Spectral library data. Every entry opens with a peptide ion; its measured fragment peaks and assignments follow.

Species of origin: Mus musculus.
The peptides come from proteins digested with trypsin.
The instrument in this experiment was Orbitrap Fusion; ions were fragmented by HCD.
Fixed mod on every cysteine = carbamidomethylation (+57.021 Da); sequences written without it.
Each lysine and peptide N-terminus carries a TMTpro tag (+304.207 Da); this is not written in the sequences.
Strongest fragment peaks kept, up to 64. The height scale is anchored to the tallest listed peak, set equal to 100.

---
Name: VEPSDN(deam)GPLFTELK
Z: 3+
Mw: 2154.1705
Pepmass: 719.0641
mz: [102.055, 110.071, 116.071, 120.081, 136.076, 145.061, 166.053, 173.093, 173.500, 175.120, 183.149, 185.093, 200.140, 203.103, 211.145, 221.129, 224.104, 229.155, 230.171, 231.098, 231.113, 233.181, 249.124, 270.109, 282.108, 288.083, 305.215, 358.213, 376.290, 388.290, 404.284, 418.300, 441.251, 451.322, 472.169, 476.583, 505.333, 519.348, 532.325, 533.328, 551.211, 551.275, 564.406, 569.221, 675.439, 682.305, 693.449, 699.402, 717.413, 794.497, 814.429, 832.440, 901.460, 923.554, 941.565, 947.468, 958.481, 976.493, 986.479, 1003.479, 1004.488, 1062.575, 1186.628, 1214.625]
intensity: [4.0, 5.5, 11.2, 26.1, 4.2, 3.6, 5.5, 4.9, 41.7, 4.3, 44.3, 3.5, 4.3, 7.1, 16.3, 4.9, 4.3, 5.3, 7.6, 6.6, 6.6, 5.4, 3.7, 6.0, 3.5, 3.4, 13.3, 4.4, 9.6, 4.7, 39.3, 3.7, 4.8, 92.7, 5.5, 4.1, 7.4, 3.6, 4.6, 100.0, 8.1, 8.5, 67.7, 10.1, 6.9, 4.9, 37.3, 11.8, 18.4, 54.9, 12.4, 47.0, 5.6, 4.4, 19.7, 13.4, 5.5, 10.4, 13.0, 3.7, 93.6, 4.4, 4.7, 14.1]
ion: ["immonium E", null, null, "immonium F", null, null, null, null, null, null, "int(PL-CO)", "int(PS)", null, "int(TE-CO)", "int(PL)", "int(FT-CO)", null, null, null, "int(TE)", "int(FT-H2O)", null, "int(FT)", "int(N(deam)GP)", null, "int(DN(deam)G)", "tag ion", "int(PLF)", "a1", null, "b1", null, null, "y1", "int(PSDN(deam)G)", null, "a2", null, null, "b2", null, null, "y2", "int(PSDN(deam)GP)", "y3-H2O", null, "y3", "b4-H2O", "b4", "y4", "b5-H2O", "b5", null, "y5-H2O", "y5", "b6", null, "a7", "b7-H2O", null, "b7", null, "a9", "b9"]
Conf.: confident, 99%